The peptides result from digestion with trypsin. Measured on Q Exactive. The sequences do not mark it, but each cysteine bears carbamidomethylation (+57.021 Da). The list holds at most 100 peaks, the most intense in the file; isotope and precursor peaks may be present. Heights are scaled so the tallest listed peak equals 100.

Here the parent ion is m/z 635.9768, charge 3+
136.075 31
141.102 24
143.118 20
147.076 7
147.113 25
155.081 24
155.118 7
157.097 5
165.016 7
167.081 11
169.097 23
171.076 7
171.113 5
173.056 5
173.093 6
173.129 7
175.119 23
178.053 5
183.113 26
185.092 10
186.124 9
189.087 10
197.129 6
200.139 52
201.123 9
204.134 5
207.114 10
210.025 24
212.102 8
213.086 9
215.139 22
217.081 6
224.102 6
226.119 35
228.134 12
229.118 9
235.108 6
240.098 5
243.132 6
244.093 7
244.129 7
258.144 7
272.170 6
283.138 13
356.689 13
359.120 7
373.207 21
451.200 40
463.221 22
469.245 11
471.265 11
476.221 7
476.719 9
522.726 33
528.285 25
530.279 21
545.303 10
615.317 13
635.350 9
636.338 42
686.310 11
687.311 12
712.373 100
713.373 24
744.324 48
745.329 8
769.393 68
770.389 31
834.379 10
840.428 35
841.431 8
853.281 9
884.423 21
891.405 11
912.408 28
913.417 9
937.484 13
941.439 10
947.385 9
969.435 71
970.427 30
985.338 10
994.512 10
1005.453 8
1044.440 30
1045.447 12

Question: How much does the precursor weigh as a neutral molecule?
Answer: Result 1904.909 Da; calc: (m/z − 1.00728) × 3.

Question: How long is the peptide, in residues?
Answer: 22 residues.

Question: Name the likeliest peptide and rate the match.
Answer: TGDRGEAGPAGPAGPSGPAGAR 99%

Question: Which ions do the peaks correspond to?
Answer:
712.373 y8
969.435 b11
769.393 y9
744.324 b8
840.428 y10
226.119 AGP internal
912.408 b10
528.285 y6
713.373 y8 M+1
175.119 y1
884.423 a10
356.689 y8^2
283.138 GPAG internal
615.317 y7
937.484 y11
687.311 b7
471.265 y5
469.245 y11^2
994.512 y12
941.439 a11
913.417 b10 M+1
841.431 y10 M+1
745.329 b8 M+1
476.221 b11-H2O^2
235.108 b5-H2O^2

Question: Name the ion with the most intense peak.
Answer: m/z 712.373 corresponds to y8, i.e. the last 8 residues (PSGPAGAR), charge 1+.

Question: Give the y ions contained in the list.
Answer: y1, y5, y6, y7, y8, y9, y10, y11 and y12.